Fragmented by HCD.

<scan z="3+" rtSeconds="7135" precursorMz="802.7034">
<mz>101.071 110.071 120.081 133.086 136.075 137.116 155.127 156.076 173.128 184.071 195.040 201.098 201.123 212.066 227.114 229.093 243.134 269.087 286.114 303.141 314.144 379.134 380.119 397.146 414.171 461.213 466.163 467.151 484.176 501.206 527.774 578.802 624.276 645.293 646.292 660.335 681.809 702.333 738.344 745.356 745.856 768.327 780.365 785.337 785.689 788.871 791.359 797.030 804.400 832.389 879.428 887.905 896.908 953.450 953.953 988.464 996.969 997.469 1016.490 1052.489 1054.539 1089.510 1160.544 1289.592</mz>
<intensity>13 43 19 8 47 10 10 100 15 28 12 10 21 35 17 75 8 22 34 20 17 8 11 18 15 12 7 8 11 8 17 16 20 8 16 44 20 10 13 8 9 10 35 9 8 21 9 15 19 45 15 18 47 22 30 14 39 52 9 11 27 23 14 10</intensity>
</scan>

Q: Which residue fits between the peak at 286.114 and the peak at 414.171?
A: The spacing of 128.057 matches glutamine (Q), whose residue mass is 128.059.

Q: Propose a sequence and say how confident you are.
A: NNGQSLESSSLEGSHVGVYFSAH - very strong

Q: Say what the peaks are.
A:
101.071  imm Q
110.071  imm H
120.081  imm F
136.075  imm Y
156.076  y1
173.128  int(SL-CO)
201.098  a2
201.123  int(SL)
212.066  b2-NH3
227.114  y2
229.093  b2
243.134  int(LE)
269.087  b3-NH3
286.114  b3
314.144  y3
397.146  b4-NH3
414.171  b4
461.213  y4
484.176  b5-NH3
501.206  b5
624.276  y5
645.293  y12 2+
745.356  y14 2+
745.856  y14 2+ isotope
780.365  y7
788.871  y15 2+
797.030  precursor-NH3 3+
832.389  y16 2+
879.428  y8
887.905  y17-H2O 2+
896.908  y17 2+
953.450  y18 2+
953.953  y18 2+ isotope
996.969  y19 2+
997.469  y19 2+ isotope
1016.490  y9
1052.489  y20-NH3 2+
1089.510  y21 2+
1160.544  y11
1289.592  y12